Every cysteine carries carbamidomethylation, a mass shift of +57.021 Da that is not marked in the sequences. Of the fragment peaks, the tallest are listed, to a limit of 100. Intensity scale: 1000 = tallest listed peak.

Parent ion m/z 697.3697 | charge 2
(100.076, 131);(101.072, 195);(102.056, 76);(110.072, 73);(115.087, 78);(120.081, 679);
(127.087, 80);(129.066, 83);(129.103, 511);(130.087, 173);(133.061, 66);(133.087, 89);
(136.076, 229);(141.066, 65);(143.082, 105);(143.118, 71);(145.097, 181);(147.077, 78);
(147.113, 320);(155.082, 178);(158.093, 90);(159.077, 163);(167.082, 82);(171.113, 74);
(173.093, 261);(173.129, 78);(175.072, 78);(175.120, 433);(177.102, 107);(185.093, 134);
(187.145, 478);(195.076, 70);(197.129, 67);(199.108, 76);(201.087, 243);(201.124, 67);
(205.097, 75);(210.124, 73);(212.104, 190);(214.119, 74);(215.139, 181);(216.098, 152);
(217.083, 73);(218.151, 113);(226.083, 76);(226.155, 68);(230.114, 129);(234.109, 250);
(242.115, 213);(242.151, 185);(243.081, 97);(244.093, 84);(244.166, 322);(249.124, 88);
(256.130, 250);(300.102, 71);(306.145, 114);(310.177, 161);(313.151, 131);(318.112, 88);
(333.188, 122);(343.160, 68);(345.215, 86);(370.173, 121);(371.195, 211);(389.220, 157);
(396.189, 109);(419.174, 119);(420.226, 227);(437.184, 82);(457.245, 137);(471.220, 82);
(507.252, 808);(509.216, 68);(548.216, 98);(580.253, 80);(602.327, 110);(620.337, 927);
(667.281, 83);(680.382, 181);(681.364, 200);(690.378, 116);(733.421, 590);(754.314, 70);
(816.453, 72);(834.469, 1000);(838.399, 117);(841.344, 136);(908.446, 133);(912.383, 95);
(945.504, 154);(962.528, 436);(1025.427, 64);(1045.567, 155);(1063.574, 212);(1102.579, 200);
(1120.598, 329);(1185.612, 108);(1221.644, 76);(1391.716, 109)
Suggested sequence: ATTGTQTLLSSGTR, confident
Modified residues: none | Chemical formula: C56H100N18O23 | Calculated monoisotopic mass: 1392.7209 Da | Precursor error: +2.9 ppm | Explained intensity: 40% | Protein: SURP and G-patch domain-containing protein 2 (SUGP2, Q8IX01) | Protein positions: 696-709 | Organism: Homo sapiens | Observed mass: 1392.725 Da | Order not fixed by the main ion series: A1-T2, G12-T13
Fragment assignments:
Q immonium 101.07
a2 145.10
b2-H2O 155.08
y1-NH3 158.09
b2 173.09
y1 175.12
b3-H2O 256.13
b4-H2O 313.15
y3 333.19
y5 507.25
y6-H2O 602.33
y6 620.34
y7 733.42
y8-H2O 816.45
y8 834.47
y9-NH3 945.50
y9 962.53
y10-H2O 1045.57
y10 1063.57
y11-H2O 1102.58
y11 1120.60
y12 1221.64

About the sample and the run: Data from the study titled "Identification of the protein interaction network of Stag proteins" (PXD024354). Species sampled: Homo sapiens. Sample details: strain: HCT116 RAD21-mAID-mClover OsTIR1; material: chromatin-bound protein immunoprecipitate. The digestion used trypsin. Source instrument: Q Exactive. Fragments with a clear isotope pattern were recalculated as singly charged ions.